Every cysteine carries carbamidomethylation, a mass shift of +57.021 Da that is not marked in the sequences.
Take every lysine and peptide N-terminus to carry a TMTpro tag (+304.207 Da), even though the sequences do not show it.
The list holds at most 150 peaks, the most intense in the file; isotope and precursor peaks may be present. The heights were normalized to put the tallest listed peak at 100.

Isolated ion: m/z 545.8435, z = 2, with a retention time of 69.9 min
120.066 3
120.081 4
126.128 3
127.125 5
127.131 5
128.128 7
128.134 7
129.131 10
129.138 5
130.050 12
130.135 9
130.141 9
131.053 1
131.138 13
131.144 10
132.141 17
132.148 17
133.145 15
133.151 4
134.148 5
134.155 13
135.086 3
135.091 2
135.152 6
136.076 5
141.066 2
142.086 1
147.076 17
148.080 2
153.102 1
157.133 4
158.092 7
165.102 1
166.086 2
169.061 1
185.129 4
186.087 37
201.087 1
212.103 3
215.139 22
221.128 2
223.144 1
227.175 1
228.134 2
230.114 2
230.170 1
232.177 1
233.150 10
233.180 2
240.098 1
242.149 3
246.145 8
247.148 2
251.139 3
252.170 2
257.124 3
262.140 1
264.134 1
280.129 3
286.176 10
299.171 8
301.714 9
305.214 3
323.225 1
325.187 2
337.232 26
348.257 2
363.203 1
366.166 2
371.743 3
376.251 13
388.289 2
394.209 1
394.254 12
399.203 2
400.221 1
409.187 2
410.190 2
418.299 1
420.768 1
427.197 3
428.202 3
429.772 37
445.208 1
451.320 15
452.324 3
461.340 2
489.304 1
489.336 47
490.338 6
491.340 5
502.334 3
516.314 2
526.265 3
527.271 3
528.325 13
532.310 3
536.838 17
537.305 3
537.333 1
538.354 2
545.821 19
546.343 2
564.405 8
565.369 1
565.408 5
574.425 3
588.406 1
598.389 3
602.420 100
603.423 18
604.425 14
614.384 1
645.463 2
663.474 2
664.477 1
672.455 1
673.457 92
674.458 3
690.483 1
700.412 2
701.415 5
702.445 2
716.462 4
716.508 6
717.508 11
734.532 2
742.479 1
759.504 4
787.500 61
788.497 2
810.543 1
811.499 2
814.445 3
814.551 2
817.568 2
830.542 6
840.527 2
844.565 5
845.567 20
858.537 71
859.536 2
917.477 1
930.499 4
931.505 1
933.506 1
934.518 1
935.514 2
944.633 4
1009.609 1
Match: ALLANALT
Estimated probability: 99%
Molecular formula: C43[13C]7H88N10[15N]2O14
Monoisotopic mass: 1089.6718 Da
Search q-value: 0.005
Taxon: Mus musculus
Precursor neutral mass: 1089.672 Da
Specificity: one end was not made by the enzyme
Peak labels: {"120.07": "y(1)", "233.15": "y(2)", "376.25": "b(1)", "489.34": "b(2)", "602.42": "b(3)", "673.46": "b(4)", "787.50": "b(5)", "858.54": "b(6)", "215.14": "y(2)-H2O", "286.18": "y(3)-H2O", "400.22": "y(4)-H2O", "840.53": "b(6)-H2O", "348.26": "a(1)", "461.34": "a(2)", "574.43": "a(3)", "645.46": "a(4)", "759.50": "a(5)", "830.54": "a(6)", "536.84": "p-H2O 2+", "537.33": "p-NH3 2+", "157.13": "internal LA-CO", "158.09": "internal AN-CO", "185.13": "internal LA", "186.09": "internal AN", "227.18": "internal LL", "257.12": "internal ANA", "299.17": "internal LAN", "305.21": "tag ion", "126.13": "reporter", "127.13": "reporter", "127.13": "reporter", "128.13": "reporter", "128.13": "reporter", "129.13": "reporter", "129.14": "reporter", "130.14": "reporter", "130.14": "reporter", "131.14": "reporter", "131.14": "reporter", "132.14": "reporter", "132.15": "reporter", "133.15": "reporter", "133.15": "reporter", "134.15": "reporter", "134.16": "reporter", "135.15": "reporter", "490.34": "b(2) 13C", "603.42": "b(3) 13C", "604.43": "b(3) 13C2", "674.46": "b(4) 13C", "788.50": "b(5) 13C", "859.54": "b(6) 13C"}

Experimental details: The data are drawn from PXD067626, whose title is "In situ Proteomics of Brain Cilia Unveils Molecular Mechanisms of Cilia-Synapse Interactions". This one is from Mus musculus. Experimental condition: extract: streptavidin-enriched biotinylated proteins; fraction: fraction 8. Proteins were subjected to digestion with trypsin. Fragment ions were generated by HCD.